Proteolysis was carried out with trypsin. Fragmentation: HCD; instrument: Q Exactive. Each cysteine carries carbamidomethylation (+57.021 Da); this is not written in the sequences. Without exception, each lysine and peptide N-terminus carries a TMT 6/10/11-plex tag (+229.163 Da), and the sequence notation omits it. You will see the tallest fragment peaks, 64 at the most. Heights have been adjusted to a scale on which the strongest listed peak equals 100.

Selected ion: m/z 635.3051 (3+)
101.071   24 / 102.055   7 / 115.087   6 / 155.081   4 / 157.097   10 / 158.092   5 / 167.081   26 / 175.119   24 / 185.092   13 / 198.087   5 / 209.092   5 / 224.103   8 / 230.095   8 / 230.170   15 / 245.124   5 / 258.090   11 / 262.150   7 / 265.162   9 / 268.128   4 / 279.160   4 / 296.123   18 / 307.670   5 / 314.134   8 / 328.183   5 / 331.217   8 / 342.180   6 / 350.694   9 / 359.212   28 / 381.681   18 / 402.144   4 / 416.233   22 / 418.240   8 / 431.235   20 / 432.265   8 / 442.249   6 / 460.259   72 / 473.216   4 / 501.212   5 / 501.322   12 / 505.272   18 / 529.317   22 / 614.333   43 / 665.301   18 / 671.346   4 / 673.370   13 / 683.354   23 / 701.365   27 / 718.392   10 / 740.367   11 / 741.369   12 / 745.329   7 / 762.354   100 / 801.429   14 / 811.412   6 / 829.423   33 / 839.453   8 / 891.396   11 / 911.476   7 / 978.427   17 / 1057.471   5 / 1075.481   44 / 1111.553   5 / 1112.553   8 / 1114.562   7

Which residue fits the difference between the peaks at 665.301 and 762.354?
Spacing 97.053 -> proline (P), residue mass 97.053.

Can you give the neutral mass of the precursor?
Result 1902.893 Da; calc: (m/z − 1.00728) × 3.

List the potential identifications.
ETPGSQPSEPCSGVSR (high, 99%)

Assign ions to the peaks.
y1: 175.12
y2: 262.15
y4: 418.24
y5: 505.27
y6: 665.30
y7: 762.35
y7^2+: 381.68
y8: 891.40
y9: 978.43
y10: 1075.48
b1: 359.21
b2: 460.26
b4: 614.33
b5: 701.37
b6: 829.42
y1-17: 158.09
y2-17: 245.12
y7-17: 745.33
y10-18: 1057.47
b2-18: 442.25
b5-18: 683.35
b6-18: 811.41
a1: 331.22
a2: 432.27
a3: 529.32
a5: 673.37
a6: 801.43
int. PG: 155.08
int. GV: 157.10
int. PS-18: 167.08
int. PS: 185.09
int. PC-28: 230.10
int. PC: 258.09
int. PSE-18: 296.12
int. PSE: 314.13
int. PCSG: 402.14
int. PCSGV: 501.21
Imm-Q: 101.07
Imm-E: 102.06
cleaved tag: 230.17

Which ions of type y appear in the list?
y1, y2, y4, y5, y6, y7, y8, y9 and y10.

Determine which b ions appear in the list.
b1, b2, b4, b5 and b6.

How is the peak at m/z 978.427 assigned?
m/z 978.427 = y9; the last 9 residues (SEPCSGVSR), charge 1+.